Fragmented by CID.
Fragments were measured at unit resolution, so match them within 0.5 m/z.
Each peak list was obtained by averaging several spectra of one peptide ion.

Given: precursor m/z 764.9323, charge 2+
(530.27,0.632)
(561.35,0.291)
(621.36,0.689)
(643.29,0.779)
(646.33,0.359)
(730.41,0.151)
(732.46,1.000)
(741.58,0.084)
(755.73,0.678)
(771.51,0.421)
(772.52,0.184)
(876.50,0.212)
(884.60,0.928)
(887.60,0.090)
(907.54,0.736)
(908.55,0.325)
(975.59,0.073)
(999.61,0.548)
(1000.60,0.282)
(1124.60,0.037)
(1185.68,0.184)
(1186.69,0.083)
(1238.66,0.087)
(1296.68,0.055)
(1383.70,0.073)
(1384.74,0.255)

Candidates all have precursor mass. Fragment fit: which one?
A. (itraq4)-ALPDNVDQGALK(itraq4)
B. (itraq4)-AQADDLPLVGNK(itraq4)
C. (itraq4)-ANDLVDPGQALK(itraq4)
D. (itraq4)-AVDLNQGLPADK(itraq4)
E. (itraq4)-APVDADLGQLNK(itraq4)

Choose B, (itraq4)-AQADDLPLVGNK(itraq4).

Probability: 99%
Fragment annotation:
  884.60 y7+
  755.73 precursor-H2O++
  530.27 b4+
  999.61 y8+
  771.51 y6+
  561.35 y4+
  1000.60 y8+ isotope
  772.52 y6+ isotope
  1185.68 y10+
  730.41 a6+
  1238.66 b11+
  1186.69 y10+ isotope
  1296.68 y11-NH3+
  1124.60 b10+